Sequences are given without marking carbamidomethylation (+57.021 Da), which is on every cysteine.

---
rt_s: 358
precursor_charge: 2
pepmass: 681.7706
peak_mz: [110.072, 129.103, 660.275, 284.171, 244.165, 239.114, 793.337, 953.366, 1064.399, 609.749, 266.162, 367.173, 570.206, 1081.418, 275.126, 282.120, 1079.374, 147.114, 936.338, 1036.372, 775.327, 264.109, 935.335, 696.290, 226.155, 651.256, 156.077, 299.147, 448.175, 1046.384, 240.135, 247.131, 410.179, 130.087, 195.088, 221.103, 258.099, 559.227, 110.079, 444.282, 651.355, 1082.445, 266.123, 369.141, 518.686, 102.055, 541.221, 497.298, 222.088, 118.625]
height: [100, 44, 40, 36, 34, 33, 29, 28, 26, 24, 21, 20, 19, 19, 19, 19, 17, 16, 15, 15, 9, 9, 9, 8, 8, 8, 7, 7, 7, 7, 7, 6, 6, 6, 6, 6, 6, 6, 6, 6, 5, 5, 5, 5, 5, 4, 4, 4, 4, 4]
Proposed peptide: (+43.01)-THQCPHCDHK 0.90
PTMs: carbamylation on the N-terminus | Formula: C53H79N21O18S2 | Calculated monoisotopic mass: 1361.5353 Da | Mass error: -6.4 ppm | From protein: Zinc finger protein 711 (ZNF711, Q9Y462) | Organism: Homo sapiens | Residues the ladder does not order: C7-D8
Fragment matches: 110.072: imm. H; 129.103: y1-H2O; 130.087: y1-NH3; 147.114: y1; 264.109: b2-H2O; 266.123: internal HQ; 266.162: y2-H2O; 282.120: b2; 284.171: y2; 410.179: b3; 541.221: y8^2+; 559.227: y4; 570.206: b4; 609.749: y9^2+; 696.290: y5; 775.327: y6-H2O; 793.337: y6; 936.338: y7-NH3; 953.366: y7; 1064.399: y8-NH3; 1079.374: b8; 1081.418: y8

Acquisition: Species sampled: Homo sapiens. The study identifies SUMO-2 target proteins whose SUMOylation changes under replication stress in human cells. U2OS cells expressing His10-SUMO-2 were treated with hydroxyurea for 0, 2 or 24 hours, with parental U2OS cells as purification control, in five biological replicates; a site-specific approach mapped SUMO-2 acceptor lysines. Sample details: strain: U2OS; treatment: hydroxyurea; time: 24 h; extract: His10-SUMO-2 conjugate purification (denaturing). Proteins were cut into peptides with trypsin. Acquired with HCD fragmentation.